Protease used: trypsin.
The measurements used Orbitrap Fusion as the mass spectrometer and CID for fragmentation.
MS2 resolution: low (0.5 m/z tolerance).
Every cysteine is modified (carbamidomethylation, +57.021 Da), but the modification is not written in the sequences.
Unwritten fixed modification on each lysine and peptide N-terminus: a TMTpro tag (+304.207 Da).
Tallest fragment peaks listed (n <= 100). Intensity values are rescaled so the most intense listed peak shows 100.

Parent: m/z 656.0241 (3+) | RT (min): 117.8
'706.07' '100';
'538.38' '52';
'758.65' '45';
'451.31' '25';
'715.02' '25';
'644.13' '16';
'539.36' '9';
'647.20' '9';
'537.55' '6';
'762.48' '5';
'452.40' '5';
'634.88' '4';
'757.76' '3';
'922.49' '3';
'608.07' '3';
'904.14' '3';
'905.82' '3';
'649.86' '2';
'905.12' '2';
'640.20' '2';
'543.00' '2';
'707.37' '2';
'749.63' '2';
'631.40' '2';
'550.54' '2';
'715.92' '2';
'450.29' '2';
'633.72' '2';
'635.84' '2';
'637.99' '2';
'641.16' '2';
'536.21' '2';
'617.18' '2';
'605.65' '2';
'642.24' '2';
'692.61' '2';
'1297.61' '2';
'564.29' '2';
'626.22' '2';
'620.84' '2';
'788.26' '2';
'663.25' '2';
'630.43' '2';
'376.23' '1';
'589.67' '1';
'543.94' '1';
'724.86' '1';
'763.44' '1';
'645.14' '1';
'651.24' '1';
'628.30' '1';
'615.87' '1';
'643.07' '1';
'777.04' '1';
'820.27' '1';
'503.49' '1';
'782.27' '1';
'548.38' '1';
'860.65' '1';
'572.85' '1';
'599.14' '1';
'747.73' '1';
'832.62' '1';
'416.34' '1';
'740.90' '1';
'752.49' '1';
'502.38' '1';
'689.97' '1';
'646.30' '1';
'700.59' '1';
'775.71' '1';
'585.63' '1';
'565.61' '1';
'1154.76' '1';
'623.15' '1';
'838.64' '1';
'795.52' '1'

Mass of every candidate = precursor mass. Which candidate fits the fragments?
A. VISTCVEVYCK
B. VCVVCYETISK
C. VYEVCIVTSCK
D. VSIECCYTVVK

Selected: B, VCVVCYETISK.

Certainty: secure
Interpreted peaks: 451.31 [y1]; 452.40 [y1 13C]; 538.38 [y2]; 539.36 [y2 13C]; 608.07 [b7++]; 644.13 [y8-NH3++]; 706.07 [b9-H2O++]; 715.02 [b9++]; 749.63 [b10-H2O++]; 758.65 [b10++]; 762.48 [b4]; 763.44 [b4 13C]; 922.49 [b5]